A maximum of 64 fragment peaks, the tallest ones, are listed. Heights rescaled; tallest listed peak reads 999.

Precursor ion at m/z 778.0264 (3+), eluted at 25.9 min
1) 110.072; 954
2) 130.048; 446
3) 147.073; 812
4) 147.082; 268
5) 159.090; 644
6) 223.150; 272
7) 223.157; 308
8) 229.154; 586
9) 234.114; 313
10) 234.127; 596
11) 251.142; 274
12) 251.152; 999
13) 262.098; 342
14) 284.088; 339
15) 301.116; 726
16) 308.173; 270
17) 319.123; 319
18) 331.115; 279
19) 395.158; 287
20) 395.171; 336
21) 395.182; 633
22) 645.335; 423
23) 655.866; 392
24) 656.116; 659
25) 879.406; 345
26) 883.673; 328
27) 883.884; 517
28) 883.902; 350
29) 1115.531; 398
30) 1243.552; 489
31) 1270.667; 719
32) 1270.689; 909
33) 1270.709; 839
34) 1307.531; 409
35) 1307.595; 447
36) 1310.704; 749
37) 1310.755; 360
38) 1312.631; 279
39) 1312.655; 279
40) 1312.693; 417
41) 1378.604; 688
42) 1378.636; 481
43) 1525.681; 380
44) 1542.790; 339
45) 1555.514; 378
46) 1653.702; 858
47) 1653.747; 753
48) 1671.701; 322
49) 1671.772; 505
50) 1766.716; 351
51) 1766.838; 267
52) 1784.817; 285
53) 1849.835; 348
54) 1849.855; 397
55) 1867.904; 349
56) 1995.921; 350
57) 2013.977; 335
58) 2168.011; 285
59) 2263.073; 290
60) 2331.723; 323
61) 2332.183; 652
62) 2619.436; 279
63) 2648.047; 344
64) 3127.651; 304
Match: EPWLHSM(+15.99)YHGAAFQLTQGDQ
How sure: very likely, 90%
Mods: oxidation on M7; Elemental formula: C104H146N28O32S; Calculated monoisotopic mass: 2331.0379 Da; Precursor mass error: +8.4 ppm; Intensity explained: 35%; Bonds covered: 5 of 19; Organism: Homo sapiens; Neutral mass: 2331.057 Da; Residues whose order the peaks leave open: E1-Q14, T16-Q17
Marked peaks:
110.07	immonium H
130.05	y1-NH3
147.07	y1
159.09	immonium W
262.10	y2
301.12	y3-H2O
319.12	y3
395.17	b3-H2O
645.34	b5-H2O
879.41	b7-H2O
883.90	b15-H2O²⁺
1307.53	b11-H2O
1378.60	b12-H2O
1525.68	b13-H2O
1653.75	b14-H2O
1671.77	b14
1766.84	b15-H2O
1784.82	b15
1867.90	b16-H2O
1995.92	b17-H2O
2013.98	b17
2168.01	b19-H2O

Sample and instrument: Organism of origin: Homo sapiens. Conditions of this sample: run type: fraction series; strain: IHW09043; material: HLA-homozygous B lymphoblastoid cells; medium: RPMI with 15% fetal bovine serum and sodium pyruvate; extract: HLA-DQ-bound peptides (SPVL3 antibody affinity eluate); fraction: RP-HPLC fraction 23. No protease was used to prepare these peptides. Spectra from TripleTOF 5600.